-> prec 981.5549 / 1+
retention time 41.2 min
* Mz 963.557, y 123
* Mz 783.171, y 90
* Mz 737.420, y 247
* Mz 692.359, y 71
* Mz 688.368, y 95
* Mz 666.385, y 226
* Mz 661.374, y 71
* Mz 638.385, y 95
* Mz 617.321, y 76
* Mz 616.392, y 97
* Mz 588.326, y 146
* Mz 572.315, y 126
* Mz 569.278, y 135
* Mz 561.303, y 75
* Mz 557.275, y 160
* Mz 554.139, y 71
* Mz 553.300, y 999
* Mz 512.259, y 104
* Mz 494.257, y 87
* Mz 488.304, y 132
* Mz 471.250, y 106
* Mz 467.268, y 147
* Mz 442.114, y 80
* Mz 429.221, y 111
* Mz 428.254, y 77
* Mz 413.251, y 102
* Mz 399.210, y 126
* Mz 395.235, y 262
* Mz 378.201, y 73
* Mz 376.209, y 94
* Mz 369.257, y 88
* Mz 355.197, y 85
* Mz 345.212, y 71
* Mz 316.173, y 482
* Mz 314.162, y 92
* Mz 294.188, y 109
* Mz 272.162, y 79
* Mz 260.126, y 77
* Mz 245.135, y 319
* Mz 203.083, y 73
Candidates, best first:
1. LMAISATFK | 99%
Mods: none
Calculated mass: 980.5365 Da
Precursor error: +11.3 ppm
Explained intensity: 53%
Cleavages seen: 5 of 8
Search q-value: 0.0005
Residues whose order the peaks leave open: L1-M2, S5-A6, F8-K9
Peak annotations:
294.188	y2
395.235	y3
553.300	y5
666.385	y6
737.420	y7
245.135	b2
316.173	b3
688.368	b7
963.557	precursor-H2O
203.083	internal MA
260.126	internal SAT
272.162	internal AIS

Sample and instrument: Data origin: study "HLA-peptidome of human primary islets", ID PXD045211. The sample is from Homo sapiens. Sample details: material: pancreatic islets; clinical group: non-diabetic donor; treatment: none (untreated); extract: HLA class I-bound peptides (W6/32 immunoprecipitation). Data were acquired on peptides that had not been treated with a protease. Tandem mass spectra were obtained on timsTOF SCP.